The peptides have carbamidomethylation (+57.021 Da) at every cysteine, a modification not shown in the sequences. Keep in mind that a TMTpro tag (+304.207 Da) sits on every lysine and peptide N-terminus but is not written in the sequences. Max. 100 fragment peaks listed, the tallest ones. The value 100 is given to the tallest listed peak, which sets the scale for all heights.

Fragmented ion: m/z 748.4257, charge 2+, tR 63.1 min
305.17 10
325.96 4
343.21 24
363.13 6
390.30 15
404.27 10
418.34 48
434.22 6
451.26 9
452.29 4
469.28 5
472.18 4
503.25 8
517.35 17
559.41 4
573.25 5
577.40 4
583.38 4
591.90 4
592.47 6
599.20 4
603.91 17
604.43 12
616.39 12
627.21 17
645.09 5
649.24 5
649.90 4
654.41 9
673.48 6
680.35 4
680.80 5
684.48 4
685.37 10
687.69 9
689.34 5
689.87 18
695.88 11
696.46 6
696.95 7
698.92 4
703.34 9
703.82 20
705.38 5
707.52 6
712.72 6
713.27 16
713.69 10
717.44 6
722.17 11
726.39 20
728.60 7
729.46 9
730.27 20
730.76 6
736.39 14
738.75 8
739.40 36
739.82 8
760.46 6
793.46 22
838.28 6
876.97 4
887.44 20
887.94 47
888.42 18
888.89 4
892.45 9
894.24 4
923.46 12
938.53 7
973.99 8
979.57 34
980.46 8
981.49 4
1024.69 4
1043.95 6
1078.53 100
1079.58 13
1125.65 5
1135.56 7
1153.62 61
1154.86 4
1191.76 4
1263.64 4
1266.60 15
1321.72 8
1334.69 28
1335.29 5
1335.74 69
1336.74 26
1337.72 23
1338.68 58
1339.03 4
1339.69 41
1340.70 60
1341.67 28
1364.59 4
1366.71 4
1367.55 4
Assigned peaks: 343.21 y3 +PAR; 472.18 y4 +E; 573.25 y5 +T; 736.39 y6 +Y; 793.46 y7 +G; 892.45 y8 +V; 979.57 y9 +S; 1078.53 y10 +V; 418.34 b1 +I; 517.35 b2 +V; 604.43 b3 +S; 703.34 b4 +V; 760.46 b5 +G; 923.46 b6 +Y; 1024.69 b7 +T; 1153.62 b8 +E; 1321.72 b10 +PA; 685.37 b4-H2O; 1135.56 b8-H2O; 390.30 a1; 1125.65 a8; 739.40 p-H2O++; 980.46 y9 isotope; 1079.58 y10 isotope
Candidates:
1. IVSVGYTEPAR (confidence 0.99)
Modified residues: only the fixed ones | Calculated mass: 1494.8367 Da | Precursor mass error: +0.1 ppm | Intensity explained: 35% | Bonds covered: 9 of 10 | Species: Streptomyces formicae | Observed mass: 1494.837 Da | Order taken from the database: P9-A10

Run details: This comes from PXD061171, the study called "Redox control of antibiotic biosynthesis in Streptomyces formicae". Source organism: Streptomyces formicae. Experimental condition: material: whole-cell biomass; medium: SFM agar; time: 5 days growth. Peptides were produced with trypsin as the protease. The fragmentation method was CID, and the measurements were made on Orbitrap Eclipse. Fragments were measured at unit resolution, so match them within 0.5 m/z.